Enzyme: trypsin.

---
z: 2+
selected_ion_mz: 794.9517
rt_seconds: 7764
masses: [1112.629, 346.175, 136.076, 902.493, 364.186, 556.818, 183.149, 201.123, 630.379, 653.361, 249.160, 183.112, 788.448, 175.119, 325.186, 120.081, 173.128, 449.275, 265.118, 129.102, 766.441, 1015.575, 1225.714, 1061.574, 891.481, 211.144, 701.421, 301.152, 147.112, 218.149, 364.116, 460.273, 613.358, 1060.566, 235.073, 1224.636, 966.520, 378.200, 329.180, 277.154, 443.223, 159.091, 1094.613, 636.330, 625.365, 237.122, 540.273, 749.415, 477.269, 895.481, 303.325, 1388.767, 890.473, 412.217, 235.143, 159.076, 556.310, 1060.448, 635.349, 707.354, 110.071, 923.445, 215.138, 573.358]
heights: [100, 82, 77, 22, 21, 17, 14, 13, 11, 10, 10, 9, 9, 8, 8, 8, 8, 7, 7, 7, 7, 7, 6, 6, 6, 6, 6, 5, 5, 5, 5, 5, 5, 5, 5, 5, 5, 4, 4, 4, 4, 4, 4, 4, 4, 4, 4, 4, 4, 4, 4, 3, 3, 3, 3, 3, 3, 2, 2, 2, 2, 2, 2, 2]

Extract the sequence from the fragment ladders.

The 2+ precursor ion, m/z 794.9517, has neutral mass 1587.889 Da.

The y series is read from the C-terminus and starts from water plus a proton (19.018):
y1 147.112: +128.094 = K
y2 218.149: +71.037 = A
y4 460.273: +242.124 = a gap consistent with E + L/I, or K + N
y5 573.358: +113.085 = L/I
y6 630.379: +57.021 = G
y7 701.421: +71.042 = A
y8 788.448: +87.027 = S
y9 902.493: +114.045 = N
y10 1015.575: +113.082 = L/I
y11 1112.629: +97.054 = P
y12 1225.714: +113.085 = L/I
y13 1388.767: +163.053 = Y
Final y -> MH+: 200.13 = a gap consistent with L/I + S, or T + V

b ions: N-terminus first, starting mass one proton (1.007):
b2 201.123: +200.116 = a gap consistent with L/I + S, or T + V
b3 364.186: +163.063 = Y
b4 477.269: +113.083 = L/I

Partial sequence: [200.116]YLPLNSAGL[242.124]AK. L stands for leucine or isoleucine, which have the same mass.

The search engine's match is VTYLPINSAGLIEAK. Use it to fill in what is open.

The gap of 200.116 is VT, calculated 200.116.
The gap of 242.124 is IE, calculated 242.127.
Whole peptide: calculated 1587.887 Da, measured 1587.889.

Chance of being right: 99%
Labelled peaks:
y1-18: 129.102
Y immonium: 136.076
y1: 147.112
int(SA): 159.076
a2: 173.128
b2-18: 183.112
int(LP-28): 183.149
b2: 201.123
int(LP): 211.144
y2: 218.149
int(TY-28): 237.122
int(YL-28): 249.160
int(TY): 265.118
int(YL): 277.154
int(PIN): 325.186
y3-18: 329.180
b3-18: 346.175
b3: 364.186
int(TYL): 378.200
int(PINS): 412.217
a4: 449.275
y4: 460.273
b4: 477.269
int(PINSAG): 540.273
b5-18: 556.310
y11^2: 556.818
y5: 573.358
y12^2: 613.358
y6: 630.379
y7: 701.421
y8: 788.448
y9: 902.493
y10: 1015.575
y11-18: 1094.613
y11: 1112.629
y12: 1225.714
y13: 1388.767